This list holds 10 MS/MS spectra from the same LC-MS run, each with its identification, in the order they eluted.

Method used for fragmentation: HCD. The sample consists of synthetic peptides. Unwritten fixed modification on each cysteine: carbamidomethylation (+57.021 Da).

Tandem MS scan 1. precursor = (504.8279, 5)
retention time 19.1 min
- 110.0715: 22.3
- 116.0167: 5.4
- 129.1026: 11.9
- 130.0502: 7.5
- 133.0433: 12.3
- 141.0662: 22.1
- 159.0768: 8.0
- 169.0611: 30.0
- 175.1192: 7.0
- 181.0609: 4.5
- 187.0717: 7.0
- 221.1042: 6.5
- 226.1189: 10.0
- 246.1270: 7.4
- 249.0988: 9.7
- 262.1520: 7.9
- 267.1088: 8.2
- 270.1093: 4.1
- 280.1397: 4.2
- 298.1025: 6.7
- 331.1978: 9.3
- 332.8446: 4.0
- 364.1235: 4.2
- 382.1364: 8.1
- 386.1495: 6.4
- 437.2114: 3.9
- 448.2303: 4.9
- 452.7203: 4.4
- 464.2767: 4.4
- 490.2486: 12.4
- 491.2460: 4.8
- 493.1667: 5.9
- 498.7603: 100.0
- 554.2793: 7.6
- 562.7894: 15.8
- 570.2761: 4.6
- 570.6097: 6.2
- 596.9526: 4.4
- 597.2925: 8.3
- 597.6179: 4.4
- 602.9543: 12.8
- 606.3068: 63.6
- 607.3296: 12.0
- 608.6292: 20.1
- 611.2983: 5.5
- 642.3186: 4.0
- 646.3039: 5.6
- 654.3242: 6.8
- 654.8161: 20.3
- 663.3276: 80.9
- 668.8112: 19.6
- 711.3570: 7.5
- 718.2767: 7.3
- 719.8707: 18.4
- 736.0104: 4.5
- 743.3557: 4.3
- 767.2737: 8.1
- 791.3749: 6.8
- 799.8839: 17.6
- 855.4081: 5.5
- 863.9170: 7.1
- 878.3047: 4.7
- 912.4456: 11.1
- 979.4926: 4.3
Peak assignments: y1 (175.1192), y2 (262.1520), y3 (448.2303), y5 (642.3186), y6 (743.3557), y8^2 (498.7603), y8^3 (332.8446), y9^2 (562.7894), y10^2 (606.3068), y11^2 (663.3276), y12^2 (719.8707), y13^2 (799.8839), y14^2 (863.9170), y15^2 (912.4456), y15^3 (608.6292), y16^3 (654.3242), b2 (187.0717), y8-NH3 (979.4926), y8-NH3^2 (490.2486), y9-NH3^2 (554.2793), y11-NH3^2 (654.8161), y12-NH3^2 (711.3570), y13-NH3^2 (791.3749), y14-NH3^2 (855.4081), b2-H2O (169.0611), b3-H2O (298.1025), a2 (159.0768), internal-PQ (226.1189), internal-EH-H2O (249.0988), internal-EH (267.1088), internal-DEH-H2O (364.1235), internal-DEH (382.1364), internal-PQC (386.1495), H immonium (110.0715), C(cam) immonium (133.0433)
Candidates, best first:
1) EGEDEHPQCLNSQPRTHGWSR [very strong, 99%]
Modified residues: only the fixed ones
Theoretical neutral mass: 2519.0996 Da
Residues whose order the peaks leave open: E1-G2, E3-E5, P14-R15, H17-G18

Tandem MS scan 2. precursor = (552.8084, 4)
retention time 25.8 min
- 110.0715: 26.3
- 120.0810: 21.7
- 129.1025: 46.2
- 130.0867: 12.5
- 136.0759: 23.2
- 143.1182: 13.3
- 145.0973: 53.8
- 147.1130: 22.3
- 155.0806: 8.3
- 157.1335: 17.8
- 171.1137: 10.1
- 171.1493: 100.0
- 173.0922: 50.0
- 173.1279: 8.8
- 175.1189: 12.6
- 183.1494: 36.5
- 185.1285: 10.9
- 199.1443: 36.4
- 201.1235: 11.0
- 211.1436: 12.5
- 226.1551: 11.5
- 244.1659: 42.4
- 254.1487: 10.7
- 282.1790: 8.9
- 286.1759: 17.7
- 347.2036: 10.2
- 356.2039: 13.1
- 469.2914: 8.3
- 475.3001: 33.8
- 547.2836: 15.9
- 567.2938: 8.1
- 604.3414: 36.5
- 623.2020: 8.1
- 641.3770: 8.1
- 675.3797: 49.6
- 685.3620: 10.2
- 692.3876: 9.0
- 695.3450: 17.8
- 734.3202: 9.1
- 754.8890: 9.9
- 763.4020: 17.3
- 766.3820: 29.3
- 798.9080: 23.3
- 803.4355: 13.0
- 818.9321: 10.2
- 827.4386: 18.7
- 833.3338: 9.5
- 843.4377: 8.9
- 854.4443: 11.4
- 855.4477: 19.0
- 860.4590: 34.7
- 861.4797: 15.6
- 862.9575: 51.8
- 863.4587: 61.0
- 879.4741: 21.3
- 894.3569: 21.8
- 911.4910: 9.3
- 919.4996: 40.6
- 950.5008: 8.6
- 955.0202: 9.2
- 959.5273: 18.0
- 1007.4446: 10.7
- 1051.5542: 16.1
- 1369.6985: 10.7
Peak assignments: y1 (147.1130), y4 (475.3001), y5 (604.3414), y6 (675.3797), y7 (803.4355), y8 (860.4590), y9 (959.5273), y13 (1369.6985), y13^2 (685.3620), y14^2 (763.4020), y15^2 (827.4386), y16^2 (862.9575), y17^2 (919.4996), y18^2 (955.0202), b2 (199.1443), y1-H2O (129.1025), y1-NH3 (130.0867), y8-NH3 (843.4377), y14-NH3^2 (754.8890), y15-NH3^2 (818.9321), y16-NH3^2 (854.4443), b3-H2O (282.1790), a2 (171.1493), internal-TA-CO (145.0973), internal-TA-H2O (155.0806), internal-AL-CO (157.1335), internal-TA (173.0922), internal-VT-CO (173.1279), internal-AL (185.1285), internal-VT (201.1235), internal-TAL (286.1759), internal-AQR (356.2039), internal-LAQR (469.2914), y16^2 13C (863.4587)
Candidates, best first:
1) VVTALAQRPPTDVGQAEATRK [very strong, 99%]
Modified residues: none
Theoretical neutral mass: 2207.2022 Da
Residues whose order the peaks leave open: P9-D12, A18-R20

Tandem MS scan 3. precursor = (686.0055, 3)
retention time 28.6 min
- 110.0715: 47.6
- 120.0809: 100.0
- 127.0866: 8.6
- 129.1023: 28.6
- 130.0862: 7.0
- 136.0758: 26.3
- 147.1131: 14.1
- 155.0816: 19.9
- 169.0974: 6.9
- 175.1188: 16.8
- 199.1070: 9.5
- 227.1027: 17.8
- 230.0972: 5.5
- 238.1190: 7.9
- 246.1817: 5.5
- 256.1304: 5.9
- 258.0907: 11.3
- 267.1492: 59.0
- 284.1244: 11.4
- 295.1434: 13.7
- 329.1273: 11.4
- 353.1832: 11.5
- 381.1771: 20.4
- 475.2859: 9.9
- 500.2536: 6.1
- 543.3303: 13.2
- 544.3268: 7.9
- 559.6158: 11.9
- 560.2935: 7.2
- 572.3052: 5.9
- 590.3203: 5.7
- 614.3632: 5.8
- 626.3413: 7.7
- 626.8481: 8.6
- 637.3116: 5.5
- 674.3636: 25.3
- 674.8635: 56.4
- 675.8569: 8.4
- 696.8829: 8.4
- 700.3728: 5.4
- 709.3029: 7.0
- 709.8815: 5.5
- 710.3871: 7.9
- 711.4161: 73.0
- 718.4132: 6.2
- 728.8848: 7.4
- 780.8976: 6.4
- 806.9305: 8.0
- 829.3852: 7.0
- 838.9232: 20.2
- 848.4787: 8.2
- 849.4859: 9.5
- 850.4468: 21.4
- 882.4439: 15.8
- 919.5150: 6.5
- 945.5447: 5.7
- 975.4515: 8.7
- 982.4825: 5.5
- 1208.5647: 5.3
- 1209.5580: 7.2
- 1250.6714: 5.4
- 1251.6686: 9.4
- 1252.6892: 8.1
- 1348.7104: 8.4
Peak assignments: y1 (175.1188), y5 (543.3303), y6 (614.3632), y7 (711.4161), y8 (848.4787), y9 (919.5150), y12 (1250.6714), y13^2 (674.3636), y14^2 (709.8815), b2 (155.0816), b4 (381.1771), b7 (709.3029), y15-H2O^2 (780.8976), a2 (127.0866), a4 (353.1832), internal-PAS-H2O (238.1190), internal-PAS (256.1304), internal-GPE (284.1244), internal-PCA (329.1273), internal-PPAYA (500.2536), internal-PPAYAH (637.3116), H immonium (110.0715), Y immonium (136.0758), y14^2 13C (710.3871)
Candidates, best first:
1) PGPEPCAPPAYAHPAPASLR [very strong, 99%]
Modified residues: only the fixed ones
Theoretical neutral mass: 2054.9996 Da
Residues whose order the peaks leave open: P1-G2, P3-E4, P5-C6, P9-Y11, P16-L19

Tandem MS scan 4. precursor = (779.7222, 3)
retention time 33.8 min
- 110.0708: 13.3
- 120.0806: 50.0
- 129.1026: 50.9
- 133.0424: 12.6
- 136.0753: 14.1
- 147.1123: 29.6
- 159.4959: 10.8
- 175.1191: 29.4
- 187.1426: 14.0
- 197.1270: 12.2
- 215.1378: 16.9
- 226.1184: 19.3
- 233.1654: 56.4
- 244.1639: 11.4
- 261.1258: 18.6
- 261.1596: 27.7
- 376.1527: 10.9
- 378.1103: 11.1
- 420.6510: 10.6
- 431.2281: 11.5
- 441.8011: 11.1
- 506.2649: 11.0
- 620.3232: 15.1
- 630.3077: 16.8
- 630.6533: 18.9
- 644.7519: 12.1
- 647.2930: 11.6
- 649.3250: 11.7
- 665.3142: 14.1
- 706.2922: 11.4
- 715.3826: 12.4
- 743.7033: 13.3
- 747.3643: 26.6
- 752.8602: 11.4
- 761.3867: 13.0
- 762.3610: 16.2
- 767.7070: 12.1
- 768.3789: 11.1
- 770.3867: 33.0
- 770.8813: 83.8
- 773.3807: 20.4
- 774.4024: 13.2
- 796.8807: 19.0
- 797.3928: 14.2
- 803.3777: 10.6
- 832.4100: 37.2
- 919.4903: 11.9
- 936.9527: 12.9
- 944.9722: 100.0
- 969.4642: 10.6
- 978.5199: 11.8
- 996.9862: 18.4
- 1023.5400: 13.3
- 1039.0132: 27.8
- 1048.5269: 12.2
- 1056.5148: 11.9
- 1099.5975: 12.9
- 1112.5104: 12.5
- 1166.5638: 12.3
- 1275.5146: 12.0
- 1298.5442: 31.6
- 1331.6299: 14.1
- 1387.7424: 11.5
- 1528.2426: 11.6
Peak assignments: y1 (147.1123), y8 (919.4903), y9 (1048.5269), y13^2 (768.3789), y14^2 (796.8807), y15^2 (832.4100), y17^2 (944.9722), y19^2 (1039.0132), b2 (261.1596), y1-H2O (129.1026), b4-H2O (431.2281), a2 (233.1654), F immonium (120.0806), C(cam) immonium (133.0424), Y immonium (136.0753)
Candidates, best first:
1) FLSTPQAGCLVDEPKQAGQYK [strong, 90%]
Modified residues: only the fixed ones
Theoretical neutral mass: 2336.1471 Da
Residues whose order the peaks leave open: F1-L2, S3-T4, P5-Q6, C9-D12, P14-Y20

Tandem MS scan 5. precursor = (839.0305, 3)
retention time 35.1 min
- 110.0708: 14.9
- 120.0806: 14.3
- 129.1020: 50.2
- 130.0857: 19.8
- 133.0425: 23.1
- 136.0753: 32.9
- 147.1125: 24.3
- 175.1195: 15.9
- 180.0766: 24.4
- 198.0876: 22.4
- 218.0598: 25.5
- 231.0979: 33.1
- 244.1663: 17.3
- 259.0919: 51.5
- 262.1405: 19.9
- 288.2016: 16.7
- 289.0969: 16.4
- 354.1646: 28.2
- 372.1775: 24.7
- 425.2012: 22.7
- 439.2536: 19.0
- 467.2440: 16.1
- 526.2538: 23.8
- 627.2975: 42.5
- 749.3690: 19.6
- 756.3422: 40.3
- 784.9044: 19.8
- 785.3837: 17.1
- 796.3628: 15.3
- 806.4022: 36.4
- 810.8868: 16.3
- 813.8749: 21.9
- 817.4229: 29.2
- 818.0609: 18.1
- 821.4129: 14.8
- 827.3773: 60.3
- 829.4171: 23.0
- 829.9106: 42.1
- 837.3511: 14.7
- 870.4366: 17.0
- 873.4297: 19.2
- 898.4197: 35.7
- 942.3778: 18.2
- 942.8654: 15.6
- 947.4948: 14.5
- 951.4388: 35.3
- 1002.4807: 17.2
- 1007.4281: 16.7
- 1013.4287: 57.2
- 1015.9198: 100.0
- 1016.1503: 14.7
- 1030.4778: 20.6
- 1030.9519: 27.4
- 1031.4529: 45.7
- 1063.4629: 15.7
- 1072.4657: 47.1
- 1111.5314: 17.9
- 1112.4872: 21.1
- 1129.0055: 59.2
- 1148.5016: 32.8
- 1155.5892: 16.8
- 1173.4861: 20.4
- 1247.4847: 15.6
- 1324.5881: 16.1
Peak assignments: y1 (147.1125), y2 (262.1405), y3 (425.2012), y4 (526.2538), y5 (627.2975), y6 (756.3422), y7 (827.3773), y8 (898.4197), y9 (1013.4287), y10 (1173.4861), y16^2 (942.3778), y17^2 (1015.9198), y18^2 (1072.4657), y19^2 (1129.0055), b2 (259.0919), b3 (372.1775), b8 (1111.5314), y1-H2O (129.1020), y1-NH3 (130.0857), y18-H2O^2 (1063.4629), b3-H2O (354.1646), b4-H2O (467.2440), b11-H2O (1324.5881), a2 (231.0979), F immonium (120.0806), C(cam) immonium (133.0425), Y immonium (136.0753)
Candidates, best first:
1) EELIFRYCSGSCDAAETTYDK [very strong, 99%]
Modified residues: only the fixed ones
Theoretical neutral mass: 2514.0679 Da
Residues whose order the peaks leave open: R6-C8, S9-S11

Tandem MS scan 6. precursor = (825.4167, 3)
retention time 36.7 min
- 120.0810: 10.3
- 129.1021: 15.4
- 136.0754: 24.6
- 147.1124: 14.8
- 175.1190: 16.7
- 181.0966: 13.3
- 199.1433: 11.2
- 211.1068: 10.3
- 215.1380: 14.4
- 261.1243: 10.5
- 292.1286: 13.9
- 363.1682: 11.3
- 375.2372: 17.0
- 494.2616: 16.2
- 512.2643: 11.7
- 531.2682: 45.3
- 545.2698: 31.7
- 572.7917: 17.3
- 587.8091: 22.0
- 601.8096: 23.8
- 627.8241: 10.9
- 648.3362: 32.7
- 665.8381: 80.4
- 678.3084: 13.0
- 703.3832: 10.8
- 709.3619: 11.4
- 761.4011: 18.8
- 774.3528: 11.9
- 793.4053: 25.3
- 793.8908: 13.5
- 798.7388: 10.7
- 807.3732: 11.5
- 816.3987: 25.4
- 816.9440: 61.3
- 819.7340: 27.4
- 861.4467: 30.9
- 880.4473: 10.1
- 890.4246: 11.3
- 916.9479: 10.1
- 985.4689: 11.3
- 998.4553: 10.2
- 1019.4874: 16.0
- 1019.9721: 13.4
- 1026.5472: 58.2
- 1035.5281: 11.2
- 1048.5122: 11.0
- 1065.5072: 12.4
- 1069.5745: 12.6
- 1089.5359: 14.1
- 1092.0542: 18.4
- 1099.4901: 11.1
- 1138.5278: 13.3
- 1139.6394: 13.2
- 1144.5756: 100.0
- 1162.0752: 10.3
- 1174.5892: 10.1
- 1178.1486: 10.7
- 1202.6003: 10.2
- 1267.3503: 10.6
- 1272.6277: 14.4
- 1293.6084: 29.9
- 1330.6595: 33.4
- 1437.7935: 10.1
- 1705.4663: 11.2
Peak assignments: y1 (175.1190), y3 (375.2372), y6 (648.3362), y8 (861.4467), y10 (1144.5756), y10^2 (572.7917), y11 (1272.6277), y18^2 (1092.0542), b2 (292.1286), b8 (1089.5359), b8^2 (545.2698), b9 (1202.6003), b9^2 (601.8096), b10 (1330.6595), b10^2 (665.8381), y11-H2O^2 (627.8241), precursor-NH3^3 (819.7340), Y immonium (136.0754)
Candidates, best first:
1) YQNYLRNHLQPWNVTGDSIR [strong, 90%]
Modified residues: none
Theoretical neutral mass: 2473.2251 Da
Residues whose order the peaks leave open: Y1-Q2, N3-H8, P11-W12, N13-V14, T15-D17, S18-I19

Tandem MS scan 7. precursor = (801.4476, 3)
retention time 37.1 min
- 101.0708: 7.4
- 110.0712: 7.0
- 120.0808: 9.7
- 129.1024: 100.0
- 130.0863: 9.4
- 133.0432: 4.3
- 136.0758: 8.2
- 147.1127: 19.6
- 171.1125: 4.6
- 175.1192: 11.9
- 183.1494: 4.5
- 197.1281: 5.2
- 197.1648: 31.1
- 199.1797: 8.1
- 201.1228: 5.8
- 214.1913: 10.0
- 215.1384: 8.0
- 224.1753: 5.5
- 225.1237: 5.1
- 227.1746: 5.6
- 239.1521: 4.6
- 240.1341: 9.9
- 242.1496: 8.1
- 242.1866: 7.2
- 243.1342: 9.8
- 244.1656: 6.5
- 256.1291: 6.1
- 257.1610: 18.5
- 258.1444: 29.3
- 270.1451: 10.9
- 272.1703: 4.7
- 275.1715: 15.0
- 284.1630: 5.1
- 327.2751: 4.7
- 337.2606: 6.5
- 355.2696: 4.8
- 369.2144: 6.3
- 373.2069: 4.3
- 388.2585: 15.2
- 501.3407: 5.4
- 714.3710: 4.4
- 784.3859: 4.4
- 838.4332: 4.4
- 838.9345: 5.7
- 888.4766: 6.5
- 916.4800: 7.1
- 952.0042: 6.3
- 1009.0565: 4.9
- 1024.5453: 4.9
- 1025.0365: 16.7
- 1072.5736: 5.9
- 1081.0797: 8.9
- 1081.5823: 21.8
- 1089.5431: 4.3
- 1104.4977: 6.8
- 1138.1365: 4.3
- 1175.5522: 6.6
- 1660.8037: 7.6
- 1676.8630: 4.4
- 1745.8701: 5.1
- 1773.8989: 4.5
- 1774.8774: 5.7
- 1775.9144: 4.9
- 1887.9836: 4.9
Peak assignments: y1 (147.1127), y2 (275.1715), y3 (388.2585), y4 (501.3407), y14^2 (838.4332), y18^2 (1024.5453), y19^2 (1081.0797), b2 (242.1866), b3 (355.2696), y1-H2O (129.1024), y1-NH3 (130.0863), y2-H2O (257.1610), y2-NH3 (258.1444), y9-H2O (1072.5736), b2-H2O (224.1753), b3-H2O (337.2606), a2 (214.1913), a3 (327.2751), internal-SSVV (373.2069), Q immonium (101.0708), Y immonium (136.0758), y14^2 13C (838.9345), y19^2 13C (1081.5823)
Candidates, best first:
1) KILSSVVAETQRPYEEALLQK [strong, 90%]
Modified residues: none
Theoretical neutral mass: 2401.3217 Da
Residues whose order the peaks leave open: K1-I2, S4-V7, A8-A17

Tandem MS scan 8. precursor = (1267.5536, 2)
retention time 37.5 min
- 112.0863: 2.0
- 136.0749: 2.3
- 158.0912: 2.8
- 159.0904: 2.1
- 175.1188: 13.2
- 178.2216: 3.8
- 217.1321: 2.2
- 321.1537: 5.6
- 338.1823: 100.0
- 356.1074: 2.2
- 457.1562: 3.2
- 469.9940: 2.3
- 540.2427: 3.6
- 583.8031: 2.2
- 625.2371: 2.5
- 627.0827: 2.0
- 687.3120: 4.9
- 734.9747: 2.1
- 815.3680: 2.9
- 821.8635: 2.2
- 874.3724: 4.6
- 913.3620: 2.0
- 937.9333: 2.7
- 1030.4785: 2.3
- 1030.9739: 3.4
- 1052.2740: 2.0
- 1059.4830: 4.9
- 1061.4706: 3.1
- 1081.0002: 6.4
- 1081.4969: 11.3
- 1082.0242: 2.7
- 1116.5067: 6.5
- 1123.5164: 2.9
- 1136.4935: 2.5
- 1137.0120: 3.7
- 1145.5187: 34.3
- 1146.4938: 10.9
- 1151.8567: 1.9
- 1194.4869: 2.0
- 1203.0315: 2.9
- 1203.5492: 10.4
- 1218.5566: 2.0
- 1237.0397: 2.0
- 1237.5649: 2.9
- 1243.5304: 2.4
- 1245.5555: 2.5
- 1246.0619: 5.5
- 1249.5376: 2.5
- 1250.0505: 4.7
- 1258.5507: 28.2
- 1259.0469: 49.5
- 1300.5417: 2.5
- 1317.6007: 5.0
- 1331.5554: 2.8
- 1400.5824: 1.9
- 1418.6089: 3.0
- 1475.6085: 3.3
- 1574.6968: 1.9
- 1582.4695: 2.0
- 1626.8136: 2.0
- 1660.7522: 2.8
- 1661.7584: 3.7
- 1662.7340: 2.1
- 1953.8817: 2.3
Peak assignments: y1 (175.1188), y2 (338.1823), y4 (540.2427), y5 (687.3120), y6 (815.3680), y8 (1059.4830), y9 (1116.5067), y10 (1203.5492), y11 (1317.6007), y14 (1660.7522), y17^2 (1030.4785), y18^2 (1081.0002), y19^2 (1145.5187), y20^2 (1203.0315), b7 (874.3724), b11 (1331.5554), b12 (1418.6089), b13 (1475.6085), y1-NH3 (158.0912), y2-NH3 (321.1537), y11-NH3 (1300.5417), y14-H2O^2 (821.8635), y19-H2O^2 (1136.4935), y19-NH3^2 (1137.0120), b3-H2O (356.1074), b4-H2O (457.1562), b12-H2O (1400.5824), precursor-H2O^2 (1258.5507), precursor-NH3^2 (1259.0469), R-NH3 immonium (112.0863), Y immonium (136.0749), W immonium (159.0904), y17^2 13C (1030.9739), y18^2 13C (1081.4969), y14 13C (1661.7584)
Candidates, best first:
1) EDETWGRSQQNSGPFQFSDYR [very strong, 99%]
Modified residues: none
Theoretical neutral mass: 2533.0894 Da
Residues whose order the peaks leave open: W5-R7, S8-Q10, P14-F15, S18-D19

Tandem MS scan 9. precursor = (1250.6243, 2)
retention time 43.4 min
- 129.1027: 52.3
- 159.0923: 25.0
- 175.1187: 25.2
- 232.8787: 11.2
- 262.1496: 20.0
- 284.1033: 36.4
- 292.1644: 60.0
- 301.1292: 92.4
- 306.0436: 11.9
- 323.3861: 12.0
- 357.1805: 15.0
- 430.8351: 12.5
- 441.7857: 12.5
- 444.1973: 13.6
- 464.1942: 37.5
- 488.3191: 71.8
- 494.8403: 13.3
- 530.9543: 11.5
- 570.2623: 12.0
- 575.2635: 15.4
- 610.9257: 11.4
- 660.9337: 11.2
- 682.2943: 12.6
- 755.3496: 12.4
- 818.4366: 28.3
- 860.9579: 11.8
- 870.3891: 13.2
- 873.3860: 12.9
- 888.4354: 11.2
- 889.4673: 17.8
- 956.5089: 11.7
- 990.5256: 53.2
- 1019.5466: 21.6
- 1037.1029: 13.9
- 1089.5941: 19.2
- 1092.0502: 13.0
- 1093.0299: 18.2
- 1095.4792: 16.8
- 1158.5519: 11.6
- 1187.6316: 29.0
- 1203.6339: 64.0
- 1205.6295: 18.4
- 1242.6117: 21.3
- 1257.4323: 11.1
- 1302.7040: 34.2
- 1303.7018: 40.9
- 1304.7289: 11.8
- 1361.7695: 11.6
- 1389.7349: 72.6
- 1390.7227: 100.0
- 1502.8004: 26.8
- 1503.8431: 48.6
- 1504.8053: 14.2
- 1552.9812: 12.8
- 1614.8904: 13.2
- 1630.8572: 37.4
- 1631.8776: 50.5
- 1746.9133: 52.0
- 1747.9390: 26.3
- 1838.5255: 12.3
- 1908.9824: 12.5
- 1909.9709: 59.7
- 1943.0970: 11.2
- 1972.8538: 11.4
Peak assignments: y1 (175.1187), y2 (262.1496), y4 (488.3191), y7 (818.4366), y8 (889.4673), y9 (990.5256), y10 (1089.5941), y11 (1203.6339), y12 (1302.7040), y13 (1389.7349), y14 (1502.8004), y15 (1630.8572), y17 (1908.9824), b2 (301.1292), b3 (464.1942), b5 (755.3496), b6 (870.3891), y19-NH3^2 (1092.0502), b2-NH3 (284.1033), b4-NH3 (575.2635), internal-YK (292.1644), W immonium (159.0923), y12 13C (1303.7018)
Candidates, best first:
1) WNYKYDQLSVNVTASQDLLSR [very strong, 99%]
Modified residues: none
Theoretical neutral mass: 2499.2394 Da
Residues whose order the peaks leave open: W1-N2, S15-D17

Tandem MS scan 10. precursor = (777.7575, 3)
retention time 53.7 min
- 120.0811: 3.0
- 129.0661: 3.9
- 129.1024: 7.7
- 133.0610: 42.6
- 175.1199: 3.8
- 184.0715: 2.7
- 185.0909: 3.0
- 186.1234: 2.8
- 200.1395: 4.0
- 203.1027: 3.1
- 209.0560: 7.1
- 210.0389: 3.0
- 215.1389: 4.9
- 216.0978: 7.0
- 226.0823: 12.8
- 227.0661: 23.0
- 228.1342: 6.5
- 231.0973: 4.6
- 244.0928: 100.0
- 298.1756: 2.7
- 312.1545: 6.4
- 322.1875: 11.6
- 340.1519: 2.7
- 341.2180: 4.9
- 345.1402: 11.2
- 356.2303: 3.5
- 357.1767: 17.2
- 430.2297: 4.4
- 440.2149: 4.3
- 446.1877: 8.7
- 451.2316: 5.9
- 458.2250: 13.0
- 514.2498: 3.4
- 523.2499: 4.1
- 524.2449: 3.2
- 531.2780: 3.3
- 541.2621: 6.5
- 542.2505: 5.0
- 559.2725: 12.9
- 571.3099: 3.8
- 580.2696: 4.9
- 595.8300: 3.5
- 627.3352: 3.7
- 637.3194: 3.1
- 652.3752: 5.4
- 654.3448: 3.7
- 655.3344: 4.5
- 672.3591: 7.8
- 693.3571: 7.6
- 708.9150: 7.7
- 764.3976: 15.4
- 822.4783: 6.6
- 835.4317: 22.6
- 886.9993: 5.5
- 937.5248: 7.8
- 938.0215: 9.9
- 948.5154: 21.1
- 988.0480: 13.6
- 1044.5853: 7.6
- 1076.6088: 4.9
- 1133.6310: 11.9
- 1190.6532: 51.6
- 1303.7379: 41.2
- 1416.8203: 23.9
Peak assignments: y1 (175.1199), y2 (322.1875), y3 (451.2316), y4 (580.2696), y5 (693.3571), y6 (764.3976), y7 (835.4317), y8 (948.5154), y9 (1076.6088), y10 (1133.6310), y11 (1190.6532), y11^2 (595.8300), y12 (1303.7379), y12^2 (652.3752), y13 (1416.8203), y13^2 (708.9150), y15^2 (822.4783), y16^2 (886.9993), y17^2 (937.5248), y18^2 (988.0480), y19^2 (1044.5853), b2 (244.0928), b3 (357.1767), b4 (458.2250), b5 (559.2725), b2-H2O (226.0823), b2-NH3 (227.0661), b3-NH3 (340.1519), b4-H2O (440.2149), b5-H2O (541.2621), b5-NH3 (542.2505), a2 (216.0978), a4 (430.2297), a5 (531.2780), internal-TT-H2O (185.0909), internal-GK (186.1234), internal-NI-CO (200.1395), internal-TT (203.1027), internal-LT (215.1389), internal-NI (228.1342), internal-TE (231.0973), internal-NII (341.2180), internal-TEN (345.1402), internal-LGGK (356.2303), internal-TTEN (446.1877), F immonium (120.0811), y17^2 13C (938.0215)
Candidates, best first:
1) DQLTTENIILGGKLAALEEFR [very strong, 99%]
Modified residues: none
Theoretical neutral mass: 2330.2482 Da
Residues whose order the peaks leave open: D1-Q2, N7-I8